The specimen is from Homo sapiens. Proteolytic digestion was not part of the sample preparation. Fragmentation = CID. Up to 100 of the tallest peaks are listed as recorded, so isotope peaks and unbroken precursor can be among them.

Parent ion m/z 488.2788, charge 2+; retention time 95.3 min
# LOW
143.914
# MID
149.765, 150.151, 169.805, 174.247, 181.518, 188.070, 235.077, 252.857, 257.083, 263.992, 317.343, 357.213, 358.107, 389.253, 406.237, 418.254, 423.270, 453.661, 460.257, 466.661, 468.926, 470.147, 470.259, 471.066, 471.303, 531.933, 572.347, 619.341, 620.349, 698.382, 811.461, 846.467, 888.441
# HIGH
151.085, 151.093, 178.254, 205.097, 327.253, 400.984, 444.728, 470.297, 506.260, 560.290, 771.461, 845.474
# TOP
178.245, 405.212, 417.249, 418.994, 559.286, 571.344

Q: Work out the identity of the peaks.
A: 571.344: b6, 405.212: y3, 771.461: b8, 506.260: y4, 470.297: b5, 205.097: y1, 572.347: b6 iso1, 619.341: y5, 471.303: b5 iso1, 357.213: b4, 620.349: y5 iso1

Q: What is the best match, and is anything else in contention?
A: TAAILTSLW - firm, 99%

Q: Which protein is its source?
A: Ciliogenesis and planar polarity effector 1 (CPLANE1, Q9H799), residues 1781 to 1789.

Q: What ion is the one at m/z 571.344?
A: m/z 571.344 = b6; the first 6 residues (TAAILT), charge 1+.